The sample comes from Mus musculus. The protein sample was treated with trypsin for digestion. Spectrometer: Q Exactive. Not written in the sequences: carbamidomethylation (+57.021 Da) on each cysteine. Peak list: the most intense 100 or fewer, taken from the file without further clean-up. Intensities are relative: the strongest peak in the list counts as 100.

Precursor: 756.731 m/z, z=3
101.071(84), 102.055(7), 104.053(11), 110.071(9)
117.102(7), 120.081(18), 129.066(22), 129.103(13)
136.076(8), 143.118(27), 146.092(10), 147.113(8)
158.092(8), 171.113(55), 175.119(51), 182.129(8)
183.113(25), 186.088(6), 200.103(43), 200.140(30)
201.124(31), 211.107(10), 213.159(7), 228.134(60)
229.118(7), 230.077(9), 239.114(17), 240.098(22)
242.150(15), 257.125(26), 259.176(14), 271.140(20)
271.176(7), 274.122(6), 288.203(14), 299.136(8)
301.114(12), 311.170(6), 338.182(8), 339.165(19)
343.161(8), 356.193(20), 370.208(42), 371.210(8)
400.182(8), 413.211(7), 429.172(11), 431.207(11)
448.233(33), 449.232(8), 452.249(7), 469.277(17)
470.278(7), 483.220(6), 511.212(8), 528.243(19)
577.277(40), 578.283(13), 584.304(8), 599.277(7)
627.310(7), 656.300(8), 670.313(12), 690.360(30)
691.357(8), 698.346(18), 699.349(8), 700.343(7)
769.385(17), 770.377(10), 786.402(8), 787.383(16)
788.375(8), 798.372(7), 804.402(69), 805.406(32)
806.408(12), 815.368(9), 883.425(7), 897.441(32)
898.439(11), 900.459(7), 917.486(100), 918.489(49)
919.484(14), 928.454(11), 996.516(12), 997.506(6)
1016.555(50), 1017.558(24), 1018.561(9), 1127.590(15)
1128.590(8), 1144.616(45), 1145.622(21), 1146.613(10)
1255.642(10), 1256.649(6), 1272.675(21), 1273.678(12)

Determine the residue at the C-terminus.
Arginine (R)

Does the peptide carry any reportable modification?
None to report.

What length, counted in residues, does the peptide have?
Peptide length = 21 residues.

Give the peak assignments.
101.071: immonium Q, 102.055: immonium E, 129.066: int(GA), 143.118: a2, 158.092: y1-NH3, 171.113: b2, 175.119: y1, 186.088: int(GGA), 200.103: int(AQ), 200.140: int(QV-CO), 213.159: int(VL), 228.134: int(QV), 230.077: int(DGG), 242.150: b3, 257.125: int(QQ), 271.140: int(AAQ), 271.176: y2-NH3, 274.122: int(CL), 288.203: y2, 301.114: int(DGGA), 343.161: int(QVD), 356.193: int(QVQ), 370.208: b4, 371.210: b4 isotope, 400.182: int(QVDG), 431.207: y3-NH3, 448.233: y3, 449.232: y3 isotope, 452.249: b5-NH3, 469.277: b5, 470.278: b5 isotope, 577.277: y4, 578.283: y4 isotope, 584.304: b6, 690.360: y5, 698.346: b8, 699.349: b8 isotope, 769.385: b9, 787.383: y6-NH3, 804.402: y6, 805.406: y6 isotope, 806.408: y6 2nd isotope, 897.441: b10, 898.439: b10 isotope, 900.459: y16(2+), 917.486: y7, 918.489: y7 isotope, 996.516: b11, 1016.555: y8, 1017.558: y8 isotope, 1018.561: y8 2nd isotope, 1127.590: y9-NH3, 1128.590: y9-NH3 isotope, 1144.616: y9, 1145.622: y9 isotope, 1255.642: y10-NH3, 1256.649: y10-NH3 isotope, 1272.675: y10, 1273.678: y10 isotope

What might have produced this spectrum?
VAAQVDGGAQVQQVLNIECLR
Estimated confidence: confident
Other possibilities: none close

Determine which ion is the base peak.
m/z 917.486 is due to y7, that is, the last 7 residues (LNIECLR), charge 1+.